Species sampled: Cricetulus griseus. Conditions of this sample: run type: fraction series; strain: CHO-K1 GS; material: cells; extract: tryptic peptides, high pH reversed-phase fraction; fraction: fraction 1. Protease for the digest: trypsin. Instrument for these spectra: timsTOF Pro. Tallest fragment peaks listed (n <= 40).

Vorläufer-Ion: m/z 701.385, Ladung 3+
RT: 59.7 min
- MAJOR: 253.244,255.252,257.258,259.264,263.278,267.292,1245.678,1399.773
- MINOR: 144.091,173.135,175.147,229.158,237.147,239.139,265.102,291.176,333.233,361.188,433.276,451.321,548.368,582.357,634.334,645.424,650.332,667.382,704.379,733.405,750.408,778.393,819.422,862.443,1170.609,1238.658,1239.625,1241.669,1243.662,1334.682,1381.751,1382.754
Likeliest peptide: [+304.2071]-SEEQPTQPQQPPK[+304.2071]
Posterior probability: 0.90
Close rivals: none
Elemental formula: C79[13C]14H150N20[15N]4O30 | Calculated mass: 2101.1301 Da | Intensity explained: 3% | Bond coverage: 5 of 12 | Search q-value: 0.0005 | Taxon: Cricetulus griseus
Peaks accounted for: 451.32 = y1+ | 548.37 = y2+ | 645.42 = y3+ | 650.33 = b3+ | 778.39 = b4+